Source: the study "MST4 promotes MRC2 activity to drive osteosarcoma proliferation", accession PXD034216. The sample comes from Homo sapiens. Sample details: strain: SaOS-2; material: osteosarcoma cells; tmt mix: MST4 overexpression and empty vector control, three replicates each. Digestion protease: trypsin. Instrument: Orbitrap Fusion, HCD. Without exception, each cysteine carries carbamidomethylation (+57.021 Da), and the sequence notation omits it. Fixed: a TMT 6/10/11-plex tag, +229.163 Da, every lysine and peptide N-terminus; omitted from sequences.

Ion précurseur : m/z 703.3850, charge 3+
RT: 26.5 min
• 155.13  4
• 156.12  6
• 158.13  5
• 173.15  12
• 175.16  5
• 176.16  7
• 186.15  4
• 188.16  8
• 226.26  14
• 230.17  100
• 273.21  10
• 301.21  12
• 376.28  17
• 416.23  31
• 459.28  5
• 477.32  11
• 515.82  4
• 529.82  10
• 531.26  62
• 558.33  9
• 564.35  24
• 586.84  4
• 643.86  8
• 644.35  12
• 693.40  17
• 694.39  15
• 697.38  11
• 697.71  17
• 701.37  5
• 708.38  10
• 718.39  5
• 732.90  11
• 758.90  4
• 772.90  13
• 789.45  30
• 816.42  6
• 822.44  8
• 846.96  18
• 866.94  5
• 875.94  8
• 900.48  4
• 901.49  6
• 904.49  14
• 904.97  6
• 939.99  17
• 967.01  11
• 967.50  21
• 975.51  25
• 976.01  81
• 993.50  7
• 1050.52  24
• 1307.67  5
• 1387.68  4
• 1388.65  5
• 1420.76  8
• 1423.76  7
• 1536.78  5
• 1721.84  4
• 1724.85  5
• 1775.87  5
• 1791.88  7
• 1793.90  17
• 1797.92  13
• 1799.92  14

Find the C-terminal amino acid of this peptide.
That is lysine (K).

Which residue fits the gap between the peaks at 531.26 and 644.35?
Gap: 113.09 | Match: leucine or isoleucine (L/I) | Residue mass: 113.08

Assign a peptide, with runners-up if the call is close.
ADDLGKGGNEESTK (confident, 99%)

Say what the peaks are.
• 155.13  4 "n/a"
• 156.12  6 "n/a"
• 158.13  5 "n/a"
• 173.15  12 "n/a"
• 175.16  5 "n/a"
• 176.16  7 "n/a"
• 186.15  4 "n/a"
• 188.16  8 "n/a"
• 226.26  14 "n/a"
• 230.17  100 "intact tag"
• 273.21  10 "a(1)"
• 301.21  12 "b(1)"
• 376.28  17 "y(1)"
• 416.23  31 "b(2)"
• 459.28  5 "n/a"
• 477.32  11 "y(2)"
• 515.82  4 "n/a"
• 529.82  10 "b(6)(2+)"
• 531.26  62 "b(3)"
• 558.33  9 "b(7)(2+)"
• 564.35  24 "y(3)"
• 586.84  4 "b(8)(2+)"
• 643.86  8 "b(9)(2+)"
• 644.35  12 "b(4)"
• 693.40  17 "y(4)"
• 694.39  15 "n/a"
• 697.38  11 "prec-18(3+)"
• 697.71  17 "prec-17(3+)"
• 701.37  5 "b(5)"
• 708.38  10 "b(10)(2+)"
• 718.39  5 "n/a"
• 732.90  11 "y(10)(2+)"
• 758.90  4 "n/a"
• 772.90  13 "b(11)(2+)"
• 789.45  30 "y(11)(2+)"
• 816.42  6 "b(12)(2+)"
• 822.44  8 "y(5)"
• 846.96  18 "y(12)(2+)"
• 866.94  5 "b(13)(2+)"
• 875.94  8 "n/a"
• 900.48  4 "n/a"
• 901.49  6 "n/a"
• 904.49  14 "n/a"
• 904.97  6 "n/a"
• 939.99  17 "n/a"
• 967.01  11 "n/a"
• 967.50  21 "n/a"
• 975.51  25 "n/a"
• 976.01  81 "n/a"
• 993.50  7 "y(7)"
• 1050.52  24 "y(8)"
• 1307.67  5 "n/a"
• 1387.68  4 "n/a"
• 1388.65  5 "n/a"
• 1420.76  8 "n/a"
• 1423.76  7 "n/a"
• 1536.78  5 "n/a"
• 1721.84  4 "n/a"
• 1724.85  5 "n/a"
• 1775.87  5 "n/a"
• 1791.88  7 "n/a"
• 1793.90  17 "n/a"
• 1797.92  13 "n/a"
• 1799.92  14 "n/a"

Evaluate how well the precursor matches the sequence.
Calc. m/z 703.3861, error -1.6 ppm.